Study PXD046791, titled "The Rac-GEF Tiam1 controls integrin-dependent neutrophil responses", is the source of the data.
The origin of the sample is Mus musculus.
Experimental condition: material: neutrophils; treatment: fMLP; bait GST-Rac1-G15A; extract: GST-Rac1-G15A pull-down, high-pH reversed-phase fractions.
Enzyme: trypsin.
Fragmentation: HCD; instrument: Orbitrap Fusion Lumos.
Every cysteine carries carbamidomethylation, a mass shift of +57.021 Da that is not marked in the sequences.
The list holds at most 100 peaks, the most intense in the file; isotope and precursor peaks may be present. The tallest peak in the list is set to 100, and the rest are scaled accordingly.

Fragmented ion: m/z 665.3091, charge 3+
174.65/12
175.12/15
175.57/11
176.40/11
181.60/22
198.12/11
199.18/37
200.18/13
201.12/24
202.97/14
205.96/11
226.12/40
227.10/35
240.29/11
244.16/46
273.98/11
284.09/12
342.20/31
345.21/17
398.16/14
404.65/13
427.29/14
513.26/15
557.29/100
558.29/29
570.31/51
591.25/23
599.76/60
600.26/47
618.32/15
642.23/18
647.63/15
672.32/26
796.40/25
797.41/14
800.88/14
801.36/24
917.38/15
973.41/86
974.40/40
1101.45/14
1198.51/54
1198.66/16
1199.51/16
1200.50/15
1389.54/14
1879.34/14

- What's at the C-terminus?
  Lysine, K.

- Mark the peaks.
  - 244.16: y2 +PK
- 345.21: y3 +T
- 557.29: y5 +PD
- 672.32: y6 +D
- 801.36: y7 +E
- 973.41: y9 +GD
- 1101.45: y10 +Q
- 1198.51: y11 +P
- 599.76: y11²⁺
- 342.20: b3 +LLD
- 570.31: b5 +LD
- 796.40: b7 +PE
- 591.25: y11-NH3²⁺
- 199.18: a2
- 198.12: internal PQ-CO
- 226.12: internal PQ
- 227.10: internal PE
- 398.16: internal PQGD
- 642.23: internal PQGDED
- 200.18: a2+i
- 558.29: y5+i
- 600.26: y11²⁺+i
- 797.41: b7+i
- 974.40: y9+i
- 1199.51: y11+i

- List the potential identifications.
  LLDLDPEPQGDEDPDTPK, probability 99%

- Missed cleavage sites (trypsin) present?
  None present.